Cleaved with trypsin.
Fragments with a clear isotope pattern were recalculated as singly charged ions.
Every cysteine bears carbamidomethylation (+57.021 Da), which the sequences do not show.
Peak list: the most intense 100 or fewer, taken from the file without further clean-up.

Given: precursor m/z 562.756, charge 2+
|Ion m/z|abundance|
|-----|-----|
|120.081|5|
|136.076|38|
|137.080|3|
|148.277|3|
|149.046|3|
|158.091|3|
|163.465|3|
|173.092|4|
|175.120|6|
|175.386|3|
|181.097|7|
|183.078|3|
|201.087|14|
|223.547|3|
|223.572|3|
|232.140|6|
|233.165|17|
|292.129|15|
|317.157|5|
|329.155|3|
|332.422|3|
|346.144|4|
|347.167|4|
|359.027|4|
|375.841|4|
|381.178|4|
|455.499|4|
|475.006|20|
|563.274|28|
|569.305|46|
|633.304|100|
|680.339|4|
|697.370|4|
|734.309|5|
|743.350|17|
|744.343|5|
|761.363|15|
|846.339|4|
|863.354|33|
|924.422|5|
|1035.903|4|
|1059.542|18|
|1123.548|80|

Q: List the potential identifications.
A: EAYQPVM(ox)DR, probability 0.99

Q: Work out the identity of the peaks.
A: {"136.076": "imm. Y", "137.080": "imm. Y M+1", "158.091": "y1-NH3", "173.092": "a2", "175.120": "y1", "183.078": "b2-H2O", "201.087": "b2", "292.129": "int(YQ)", "317.157": "y5(2+)", "346.144": "b3-H2O", "381.178": "y6(2+)", "569.305": "y5-CH4SO", "633.304": "y5", "743.350": "y6-H2O", "744.343": "y6-NH3", "761.363": "y6", "924.422": "y7"}

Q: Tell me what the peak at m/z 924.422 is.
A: The ion y7 accounts for m/z 924.422: the last 7 residues (YQPVMDR), charge 1+.

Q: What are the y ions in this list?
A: y1, y5, y6 and y7.

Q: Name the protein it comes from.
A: Uncharacterized protein LOC113499818 (LOC113499818, A0A7E5W6C4, Trichoplusia ni), residues 171 to 179.

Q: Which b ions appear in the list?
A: b2.